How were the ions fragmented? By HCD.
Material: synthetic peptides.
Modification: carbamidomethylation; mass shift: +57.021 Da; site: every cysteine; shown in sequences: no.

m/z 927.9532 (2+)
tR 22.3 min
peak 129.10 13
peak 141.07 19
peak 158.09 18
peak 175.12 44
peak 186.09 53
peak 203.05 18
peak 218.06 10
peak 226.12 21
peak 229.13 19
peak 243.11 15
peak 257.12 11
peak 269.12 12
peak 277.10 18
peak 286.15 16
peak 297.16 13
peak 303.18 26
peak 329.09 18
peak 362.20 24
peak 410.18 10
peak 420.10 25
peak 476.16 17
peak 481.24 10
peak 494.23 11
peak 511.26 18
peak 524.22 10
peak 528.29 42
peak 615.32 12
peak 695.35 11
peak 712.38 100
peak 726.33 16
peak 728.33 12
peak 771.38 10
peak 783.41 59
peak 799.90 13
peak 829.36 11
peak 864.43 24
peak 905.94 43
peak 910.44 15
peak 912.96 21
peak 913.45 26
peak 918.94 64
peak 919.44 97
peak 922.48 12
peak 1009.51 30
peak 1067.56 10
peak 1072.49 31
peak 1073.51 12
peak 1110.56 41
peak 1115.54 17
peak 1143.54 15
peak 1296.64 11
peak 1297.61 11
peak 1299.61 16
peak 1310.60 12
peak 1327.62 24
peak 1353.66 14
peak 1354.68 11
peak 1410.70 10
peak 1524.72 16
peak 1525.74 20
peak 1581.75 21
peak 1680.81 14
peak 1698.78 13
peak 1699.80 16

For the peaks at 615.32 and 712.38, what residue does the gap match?
A gap of 97.06 fits proline (P), residue mass 97.05.

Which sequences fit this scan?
{"GGAAGGGGGWTSRAPSPQAGR": 0.99}

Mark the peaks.
158.09 -> a3, 175.12 -> y1, 186.09 -> b3, 226.12 -> int. PQ, 229.13 -> a4, 243.11 -> int. AGGG, 257.12 -> b4, 286.15 -> y3-NH3, 297.16 -> int. PQA, 303.18 -> y3, 410.18 -> b7-H2O, 481.24 -> int. PSPQA, 511.26 -> y5-NH3, 524.22 -> b9-H2O, 528.29 -> y5, 615.32 -> y6, 695.35 -> y7-NH3, 712.38 -> y7, 771.38 -> y16++, 783.41 -> y8, 799.90 -> y17++, 829.36 -> b11, 918.94 -> p-H2O++, 919.44 -> p-NH3++, 922.48 -> y9-NH3, 1009.51 -> y10-NH3, 1072.49 -> b13, 1110.56 -> y11-NH3, 1115.54 -> a14, 1143.54 -> b14, 1296.64 -> y12-NH3, 1310.60 -> b16-NH3, 1327.62 -> b16, 1353.66 -> y13-NH3, 1410.70 -> y14-NH3, 1524.72 -> y16-NH3, 1581.75 -> y17-NH3, 1680.81 -> b20

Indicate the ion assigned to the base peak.
The peak at m/z 712.38 belongs to y7, i.e. the last 7 residues (PSPQAGR), charge 1+.